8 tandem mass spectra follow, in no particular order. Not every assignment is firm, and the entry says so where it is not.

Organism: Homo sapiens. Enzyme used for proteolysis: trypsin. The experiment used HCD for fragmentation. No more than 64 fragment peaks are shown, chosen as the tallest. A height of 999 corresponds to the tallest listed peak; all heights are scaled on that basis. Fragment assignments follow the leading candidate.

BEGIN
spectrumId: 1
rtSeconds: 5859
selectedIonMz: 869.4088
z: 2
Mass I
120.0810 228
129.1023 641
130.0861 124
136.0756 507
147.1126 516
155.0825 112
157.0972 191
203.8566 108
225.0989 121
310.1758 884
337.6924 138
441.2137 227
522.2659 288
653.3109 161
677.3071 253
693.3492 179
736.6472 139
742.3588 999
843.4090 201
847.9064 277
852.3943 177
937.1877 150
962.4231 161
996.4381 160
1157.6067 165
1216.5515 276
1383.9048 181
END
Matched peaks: y1+ +K at 147.1126, y2+ +Y at 310.1758, y3+ +M at 441.2137, y6+ +PGF at 742.3588, y7+ +T at 843.4090, y10+ +MQN at 1216.5515, y11++ +H at 677.3071, b1+ +(carb)-L at 157.0972, b4+ +LDH at 522.2659, b5+ +M at 653.3109, y1-NH3+ at 130.0861, a1+ at 129.1023, internal PG at 155.0825, F immonium at 120.0810, Y immonium at 136.0756
Best match: (carb)-LLDHMQNTPGFMYK
Confidence: 99%
Bond coverage: 9 of 13
Protein's organism: Homo sapiens
Precursor neutral mass: 1736.803 Da

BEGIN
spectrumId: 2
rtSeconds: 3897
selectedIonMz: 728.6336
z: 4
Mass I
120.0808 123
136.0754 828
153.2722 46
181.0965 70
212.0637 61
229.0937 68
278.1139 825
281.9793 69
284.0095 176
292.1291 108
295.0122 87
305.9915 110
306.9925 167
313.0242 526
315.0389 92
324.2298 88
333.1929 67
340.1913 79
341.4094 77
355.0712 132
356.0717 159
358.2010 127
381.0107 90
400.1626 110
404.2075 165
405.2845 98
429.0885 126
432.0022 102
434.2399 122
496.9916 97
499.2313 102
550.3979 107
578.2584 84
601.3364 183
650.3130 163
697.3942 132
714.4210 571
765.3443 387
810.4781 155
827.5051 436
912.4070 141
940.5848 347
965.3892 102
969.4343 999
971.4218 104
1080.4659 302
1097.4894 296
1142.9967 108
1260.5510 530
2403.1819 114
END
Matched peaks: y2+ +WK at 333.1929, y3+ +T at 434.2399, y5+ +TD at 650.3130, y6+ +D at 765.3443, y7+ +F at 912.4070, y8+ +G at 969.4343, y9+ +Q at 1097.4894, y10+ +Y at 1260.5510, b2+ +YN at 278.1139, b5+ +LPI at 601.3364, b6+ +I at 714.4210, b7+ +L at 827.5051, b8+ +L at 940.5848, y9-NH3+ at 1080.4659, b6-NH3+ at 697.3942, b7-NH3+ at 810.4781, internal NN at 229.0937, internal YQ at 292.1291, internal LPI at 324.2298, internal PIILL at 550.3979, F immonium at 120.0808, Y immonium at 136.0754
Best match: YNLPIILLVVNNNGIYQGFDTDTWK selected as M+1
Confidence: 85%
Bond coverage: 13 of 24
Protein's organism: Homo sapiens
Precursor neutral mass: 2910.505 Da (M+1 peak)

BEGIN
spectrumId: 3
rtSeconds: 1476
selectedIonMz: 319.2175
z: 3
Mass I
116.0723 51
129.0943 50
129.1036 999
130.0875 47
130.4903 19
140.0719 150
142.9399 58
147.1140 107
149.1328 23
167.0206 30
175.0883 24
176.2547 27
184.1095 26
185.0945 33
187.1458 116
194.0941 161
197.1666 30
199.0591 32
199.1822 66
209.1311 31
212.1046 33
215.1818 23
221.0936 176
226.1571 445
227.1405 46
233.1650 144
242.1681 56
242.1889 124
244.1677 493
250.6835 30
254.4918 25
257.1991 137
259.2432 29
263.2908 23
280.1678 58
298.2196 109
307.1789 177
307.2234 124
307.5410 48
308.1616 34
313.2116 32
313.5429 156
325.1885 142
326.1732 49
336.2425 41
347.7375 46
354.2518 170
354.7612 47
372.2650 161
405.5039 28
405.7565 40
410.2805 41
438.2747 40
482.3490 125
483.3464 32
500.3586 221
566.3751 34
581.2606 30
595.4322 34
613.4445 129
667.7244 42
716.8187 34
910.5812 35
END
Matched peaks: y1+ +K at 147.1140, y2+ +P at 244.1677, y3+ +K at 372.2650, y4+ +K at 500.3586, y4++ at 250.6835, y5+ +L at 613.4445, y5++ at 307.2234, y1-H2O+ at 129.1036, y1-NH3+ at 130.0875, y2-H2O+ at 226.1571, y2-NH3+ at 227.1405, y3-H2O+ at 354.2518, y4-H2O+ at 482.3490, y4-NH3++ at 242.1681, b2-H2O+ at 212.1046, b3-H2O+ at 325.1885, b3-NH3+ at 326.1732, b4-H2O+ at 438.2747, b5-H2O+ at 566.3751, b6-H2O++ at 347.7375, prec-H2O+++ at 313.2116, prec-NH3+++ at 313.5429
Best match: QTLLKKPK
Confidence: 99%
Bond coverage: 5 of 7
Protein's organism: Homo sapiens
Precursor neutral mass: 954.631 Da

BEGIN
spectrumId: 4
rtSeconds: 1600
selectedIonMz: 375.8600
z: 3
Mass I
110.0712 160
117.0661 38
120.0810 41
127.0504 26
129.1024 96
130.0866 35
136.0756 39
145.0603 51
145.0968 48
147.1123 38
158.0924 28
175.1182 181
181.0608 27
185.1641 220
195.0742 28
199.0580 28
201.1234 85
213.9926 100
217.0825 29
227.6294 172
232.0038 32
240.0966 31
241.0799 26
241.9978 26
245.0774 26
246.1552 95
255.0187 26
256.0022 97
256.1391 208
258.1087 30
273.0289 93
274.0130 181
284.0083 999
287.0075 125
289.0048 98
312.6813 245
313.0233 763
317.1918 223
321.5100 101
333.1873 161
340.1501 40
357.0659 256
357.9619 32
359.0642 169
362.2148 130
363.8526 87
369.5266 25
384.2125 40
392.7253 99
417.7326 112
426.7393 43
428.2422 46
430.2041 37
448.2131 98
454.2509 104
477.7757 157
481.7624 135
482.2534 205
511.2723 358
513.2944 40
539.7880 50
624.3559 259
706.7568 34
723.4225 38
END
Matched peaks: y1+ +R at 175.1182, y2+ +A at 246.1552, y3+ +A at 317.1918, y4+ +H at 454.2509, y4++ at 227.6294, y5+ +G at 511.2723, y5++ at 256.1391, y6+ +L at 624.3559, y6++ at 312.6813, y7+ +V at 723.4225, y7++ at 362.2148, y8++ +E at 426.7393, b2+ +GS at 145.0603, y1-NH3+ at 158.0924, y8-H2O++ at 417.7326, y9-H2O++ at 482.2534, b2-H2O+ at 127.0504, a2+ at 117.0661, H immonium at 110.0712
Best match: GSQ(deam)EVLGHAAR
Confidence: 90%
Other contenders: GSQEVLGHAAR selected as M+1 [10%]
A deamidated peptide is hard to tell from a heavier isotope of the unmodified one.
Bond coverage: 9 of 10
Protein's organism: Homo sapiens
Precursor neutral mass: 1124.558 Da

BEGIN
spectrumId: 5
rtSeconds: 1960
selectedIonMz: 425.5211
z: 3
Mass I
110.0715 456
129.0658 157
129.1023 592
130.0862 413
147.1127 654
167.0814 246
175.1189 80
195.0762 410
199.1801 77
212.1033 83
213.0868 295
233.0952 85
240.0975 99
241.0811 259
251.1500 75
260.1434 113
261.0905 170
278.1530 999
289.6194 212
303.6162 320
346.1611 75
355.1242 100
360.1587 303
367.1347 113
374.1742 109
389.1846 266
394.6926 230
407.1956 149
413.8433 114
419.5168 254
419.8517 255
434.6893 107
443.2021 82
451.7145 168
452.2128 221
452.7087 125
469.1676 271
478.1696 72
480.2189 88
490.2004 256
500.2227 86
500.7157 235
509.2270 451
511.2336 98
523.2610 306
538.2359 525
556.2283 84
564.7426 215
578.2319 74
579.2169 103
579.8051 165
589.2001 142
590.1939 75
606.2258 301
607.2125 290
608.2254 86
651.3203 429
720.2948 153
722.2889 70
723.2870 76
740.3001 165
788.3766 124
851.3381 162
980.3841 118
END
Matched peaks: y1+ +K at 147.1127, y2+ +M at 278.1530, y3+ +E at 407.1956, y4+ +M at 538.2359, y5+ +L at 651.3203, y6+ +H at 788.3766, y6++ at 394.6926, y7++ +N at 451.7145, y8++ +N(deam) at 509.2270, y1-H2O+ at 129.1023, y1-NH3+ at 130.0862, y2-H2O+ at 260.1434, y3-H2O+ at 389.1846, y7-NH3++ at 443.2021, y8-H2O++ at 500.2227, y8-NH3++ at 500.7157, y9-H2O++ at 564.7426, b2-H2O+ at 240.0975, b2-NH3+ at 241.0811, b3-H2O+ at 355.1242, b4-H2O+ at 469.1676, b5-H2O+ at 606.2258, b5-NH3+ at 607.2125, b5-H2O++ at 303.6162, b6-NH3+ at 720.2948, b6-H2O++ at 360.1587, b7-NH3+ at 851.3381, b8-NH3+ at 980.3841, b8-H2O++ at 490.2004, prec-H2O+++ at 419.5168, internal ME-CO at 233.0952, internal HL at 251.1500, internal ME at 261.0905, internal N(deam)NH at 367.1347, internal LME at 374.1742, internal N(deam)NHL at 480.2189, internal HLME at 511.2336, H immonium at 110.0715, prec-H2O+++ isotope at 419.8517
Best match: QEN(deam)NHLMEMK
Confidence: 75%
Other contenders: QENN(deam)HLMEMK [20%]
Too few site-determining ions to place the modification firmly.
Protein's organism: Homo sapiens
Precursor neutral mass: 1273.541 Da

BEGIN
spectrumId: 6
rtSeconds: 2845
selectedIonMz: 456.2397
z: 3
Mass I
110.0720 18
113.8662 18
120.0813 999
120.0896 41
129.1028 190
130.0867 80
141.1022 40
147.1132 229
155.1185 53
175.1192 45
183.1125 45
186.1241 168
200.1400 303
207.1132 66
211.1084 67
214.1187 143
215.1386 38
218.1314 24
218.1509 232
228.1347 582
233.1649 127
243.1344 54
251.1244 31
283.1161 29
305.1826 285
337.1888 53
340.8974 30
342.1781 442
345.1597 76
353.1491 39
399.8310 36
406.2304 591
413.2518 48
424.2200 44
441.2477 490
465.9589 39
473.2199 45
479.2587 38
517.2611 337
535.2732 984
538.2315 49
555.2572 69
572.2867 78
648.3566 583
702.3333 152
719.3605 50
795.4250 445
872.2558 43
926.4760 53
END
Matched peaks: y1+ +K at 147.1132, y2+ +A at 218.1509, y3+ +S at 305.1826, y4+ +T at 406.2304, y5+ +E at 535.2732, y6+ +I at 648.3566, y7+ +F at 795.4250, b2+ +NL at 228.1347, b3+ +N at 342.1781, b4+ +V at 441.2477, b5+ +M at 572.2867, b6+ +F at 719.3605, y1-H2O+ at 129.1028, y1-NH3+ at 130.0867, y5-H2O+ at 517.2611, b2-NH3+ at 211.1084, b4-NH3+ at 424.2200, b5-NH3+ at 555.2572, b6-NH3+ at 702.3333, a2+ at 200.1400, a4+ at 413.2518, internal NV-CO at 186.1241, internal NV at 214.1187, internal IE-CO at 215.1386, internal IE at 243.1344, internal NVM at 345.1597, F immonium at 120.0813
Best match: NLNVMFIETSAK
Confidence: 99%
Bond coverage: 10 of 11
Protein's organism: Homo sapiens
Precursor neutral mass: 1365.697 Da

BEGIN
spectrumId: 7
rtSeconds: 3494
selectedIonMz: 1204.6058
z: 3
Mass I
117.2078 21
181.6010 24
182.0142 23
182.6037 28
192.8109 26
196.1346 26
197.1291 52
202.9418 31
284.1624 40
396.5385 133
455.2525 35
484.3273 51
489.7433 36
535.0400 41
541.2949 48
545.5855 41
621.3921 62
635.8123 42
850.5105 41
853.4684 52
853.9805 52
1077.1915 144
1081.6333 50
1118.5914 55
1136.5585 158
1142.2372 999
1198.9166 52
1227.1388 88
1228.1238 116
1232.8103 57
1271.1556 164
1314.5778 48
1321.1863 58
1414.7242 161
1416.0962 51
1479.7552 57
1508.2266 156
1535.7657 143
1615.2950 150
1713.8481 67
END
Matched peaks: y4+ at 484.3273, y5+ +H at 621.3921, y15++ at 853.4684, y22++ at 1227.1388, y24++ +TS at 1321.1863, y29++ at 1535.7657, y33+++ at 1142.2372, b3+ +SVP at 284.1624, b6+ +VSA at 541.2949
Best match: SVPVSAGGEGETSPYSLEASPLGQLMNMLSHPVIR selected as M+1
Confidence: 60%
Precursor neutral mass: 3610.796 Da (M+1 peak)

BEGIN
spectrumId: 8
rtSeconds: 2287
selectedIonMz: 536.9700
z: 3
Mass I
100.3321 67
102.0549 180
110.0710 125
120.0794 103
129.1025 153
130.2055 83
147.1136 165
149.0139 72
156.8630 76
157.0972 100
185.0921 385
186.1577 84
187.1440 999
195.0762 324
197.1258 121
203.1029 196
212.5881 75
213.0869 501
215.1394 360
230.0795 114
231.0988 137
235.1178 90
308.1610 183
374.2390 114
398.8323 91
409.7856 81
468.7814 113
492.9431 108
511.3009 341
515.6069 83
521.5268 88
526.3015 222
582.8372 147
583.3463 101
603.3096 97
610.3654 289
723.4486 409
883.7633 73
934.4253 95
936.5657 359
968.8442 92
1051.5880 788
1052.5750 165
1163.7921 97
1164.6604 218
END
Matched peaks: y1+ +K at 147.1136, y3+ +VQ at 374.2390, y4+ +H at 511.3009, y5+ +V at 610.3654, y6+ +L at 723.4486, y9+ +GGV at 936.5657, y9++ at 468.7814, y10+ +D at 1051.5880, y10++ at 526.3015, y11+ +L at 1164.6604, y11++ at 582.8372, b2+ +(ac)-ST at 231.0988, y1-H2O+ at 129.1025, b2-H2O+ at 213.0869, a1+ at 102.0549, a2+ at 203.1029, internal GV at 157.0972, internal TI-CO at 187.1440, internal TI at 215.1394, H immonium at 110.0710
Best match: (ac)-STITLDGGVLVHVQK
Confidence: 99%
Bond coverage: 9 of 14
Protein's organism: Homo sapiens
Precursor neutral mass: 1607.888 Da